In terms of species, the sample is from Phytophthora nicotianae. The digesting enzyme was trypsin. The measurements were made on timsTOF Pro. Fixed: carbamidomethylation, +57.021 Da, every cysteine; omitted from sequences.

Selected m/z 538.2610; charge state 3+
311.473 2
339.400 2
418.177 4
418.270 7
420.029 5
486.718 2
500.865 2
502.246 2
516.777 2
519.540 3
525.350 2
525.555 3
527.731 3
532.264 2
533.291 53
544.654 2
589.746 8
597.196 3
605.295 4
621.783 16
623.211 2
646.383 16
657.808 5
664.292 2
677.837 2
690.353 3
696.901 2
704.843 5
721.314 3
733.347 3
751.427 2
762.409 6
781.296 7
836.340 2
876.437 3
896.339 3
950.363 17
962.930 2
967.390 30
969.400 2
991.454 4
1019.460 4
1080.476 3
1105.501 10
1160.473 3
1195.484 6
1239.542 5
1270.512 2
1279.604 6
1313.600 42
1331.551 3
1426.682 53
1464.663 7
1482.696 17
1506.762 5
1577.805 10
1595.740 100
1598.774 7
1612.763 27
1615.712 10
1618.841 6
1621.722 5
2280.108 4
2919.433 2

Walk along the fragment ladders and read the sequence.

Precursor m/z 538.2610 at 3+ works out to 1611.761 Da neutral mass.

y fragments, read from the C-terminus, starting with one water and one proton (19.018):
y(n) 418.270: +399.252 = an unresolved gap
y(n) 533.291: +115.021 = D
y(n) 646.383: +113.092 = L/I
y(n) 876.437: +230.054 = perhaps D + D
y(n) 991.454: +115.017 = D
y(n) 1105.501: +114.047 = perhaps N, or G + G
y(n) 1313.600: +208.099 = maybe A + H; order not shown
y(n) 1426.682: +113.082 = L/I
From the last y ion to the intact peptide (MH+): 186.09 = W

From a start of one proton (1.007), the b ions read from the N-terminal end:
b(n) 967.390: +966.383 = an unresolved gap
b(n) 1080.476: +113.086 = L/I
b(n) 1195.484: +115.008 = D
Step from the last b ion to MH+ less water: 399.27 = an unresolved gap

The steps fix WL[gap 208.099][gap 114.047]D[gap 230.054]LD[gap 399.252], where a mass stands for residues that they leave open. Read L as L or I.

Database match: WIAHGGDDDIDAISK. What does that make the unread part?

The gap of 208.099 is AH, calculated 208.096.
The gap of 114.047 is GG, calculated 114.043.
The gap of 230.054 is DD, calculated 230.054.
The gap of 399.252 is AISK, calculated 399.248.
Whole peptide: calculated 1611.753 Da, measured 1611.761.

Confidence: secure, 99%
Ion assignments: {"418.270": "y4", "532.264": "precursor-H2O^3+", "533.291": "y5", "621.783": "y12^2+", "646.383": "y6", "704.843": "y14-H2O^2+", "876.437": "y8", "967.390": "b9", "991.454": "y9", "1080.476": "b10", "1105.501": "y11", "1195.484": "b11", "1313.600": "y13", "1426.682": "y14", "1612.763": "precursor"}